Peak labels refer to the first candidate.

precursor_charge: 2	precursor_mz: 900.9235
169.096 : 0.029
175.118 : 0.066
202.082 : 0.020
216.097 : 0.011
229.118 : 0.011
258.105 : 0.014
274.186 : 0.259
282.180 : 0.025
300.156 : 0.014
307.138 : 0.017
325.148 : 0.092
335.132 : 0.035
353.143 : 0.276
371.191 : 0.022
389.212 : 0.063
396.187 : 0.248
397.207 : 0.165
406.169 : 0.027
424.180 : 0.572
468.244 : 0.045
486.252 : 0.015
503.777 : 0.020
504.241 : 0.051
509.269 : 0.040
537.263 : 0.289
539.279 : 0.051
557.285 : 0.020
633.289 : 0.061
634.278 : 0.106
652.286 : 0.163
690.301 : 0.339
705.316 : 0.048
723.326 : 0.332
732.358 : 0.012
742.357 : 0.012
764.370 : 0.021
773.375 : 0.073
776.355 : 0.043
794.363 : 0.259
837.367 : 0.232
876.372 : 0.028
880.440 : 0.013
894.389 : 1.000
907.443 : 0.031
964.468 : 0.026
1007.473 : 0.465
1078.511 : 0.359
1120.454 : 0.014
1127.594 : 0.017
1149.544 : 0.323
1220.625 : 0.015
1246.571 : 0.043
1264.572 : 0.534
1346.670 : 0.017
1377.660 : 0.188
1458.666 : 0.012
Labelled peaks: 175.118 -> y1, 274.186 -> y2, 389.212 -> y3, 504.241 -> y4, 690.301 -> y6, 837.367 -> y7, 894.389 -> y8, 1007.473 -> y9, 1078.511 -> y10, 1149.544 -> y11, 1264.572 -> y12, 1377.660 -> y13, 773.375 -> y15^2, 353.143 -> b4, 424.180 -> b5, 537.263 -> b6, 652.286 -> b7, 723.326 -> b8, 794.363 -> b9, 907.443 -> b10, 964.468 -> b11, 876.372 -> y8-18, 1246.571 -> y12-18, 764.370 -> y15-18^2, 335.132 -> b4-18, 406.169 -> b5-18, 634.278 -> b7-18, 705.316 -> b8-18, 776.355 -> b9-18, 325.148 -> a4, 396.187 -> a5, 509.269 -> a6, 169.096 -> internal-PA, 229.118 -> internal-LD, 258.105 -> internal-DAA, 282.180 -> internal-PAL, 300.156 -> internal-ALD, 371.191 -> internal-ALDA, 397.207 -> internal-PALD, 468.244 -> internal-PALDA, 539.279 -> internal-PALDAA
Best hit: [Gln->pyro-Glu]-QGSPALDAALGFGEDDVR
Chance of being right: 0.99
Molecular formula: C77H117N21O29
Mass error: -0.1 ppm
Neutral mass: 1799.832 Da

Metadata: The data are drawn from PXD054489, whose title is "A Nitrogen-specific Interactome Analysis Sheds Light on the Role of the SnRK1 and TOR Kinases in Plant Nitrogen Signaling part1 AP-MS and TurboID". The sample material stems from Arabidopsis thaliana. Recorded for this sample: strain: PSB-D cell culture; material: cell suspension culture cells. Digestion: trypsin. The peptides were measured on Q Exactive.